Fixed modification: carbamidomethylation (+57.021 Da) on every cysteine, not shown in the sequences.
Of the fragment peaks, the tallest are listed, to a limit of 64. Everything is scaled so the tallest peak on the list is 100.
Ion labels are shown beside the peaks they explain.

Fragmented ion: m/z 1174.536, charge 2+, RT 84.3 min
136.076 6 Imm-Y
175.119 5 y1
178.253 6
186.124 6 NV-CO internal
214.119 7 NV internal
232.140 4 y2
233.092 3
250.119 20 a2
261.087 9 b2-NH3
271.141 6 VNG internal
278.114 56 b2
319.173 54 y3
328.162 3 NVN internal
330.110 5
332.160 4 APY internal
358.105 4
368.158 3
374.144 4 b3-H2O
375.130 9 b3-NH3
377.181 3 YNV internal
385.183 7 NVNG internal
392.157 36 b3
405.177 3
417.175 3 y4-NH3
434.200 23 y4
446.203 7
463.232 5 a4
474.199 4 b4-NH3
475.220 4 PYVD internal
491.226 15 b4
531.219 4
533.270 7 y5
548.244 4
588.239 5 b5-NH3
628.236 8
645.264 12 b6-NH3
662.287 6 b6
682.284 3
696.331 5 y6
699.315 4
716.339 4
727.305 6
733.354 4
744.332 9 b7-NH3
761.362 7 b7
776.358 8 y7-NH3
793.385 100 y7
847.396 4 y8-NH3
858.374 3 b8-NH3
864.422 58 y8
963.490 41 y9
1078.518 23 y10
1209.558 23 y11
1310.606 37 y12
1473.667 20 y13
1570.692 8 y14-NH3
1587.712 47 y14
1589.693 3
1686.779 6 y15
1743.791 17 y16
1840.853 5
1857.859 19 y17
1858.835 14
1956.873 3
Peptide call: NYNVNGVNYTMDVAPYVDSGR
How sure: 0.99
Modified residues: none; Elemental formula: C101H150N28O35S; Calculated mass: 2347.0539 Da; Bonds covered: 19 of 20; From protein: Copper amine oxidase-like protein (Moth_2343, Q2RG10); Residues: 636-656; Species: Moorella thermoacetica; Observed mass: 2347.057 Da; Order not fixed by the main ion series: N1-Y2

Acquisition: The sample was prepared from Moorella thermoacetica ATCC 39073. Sample conditions: strain: ATCC 39073. For digestion, trypsin was used. The instrument in this experiment was Orbitrap Fusion Lumos; ions were fragmented by HCD.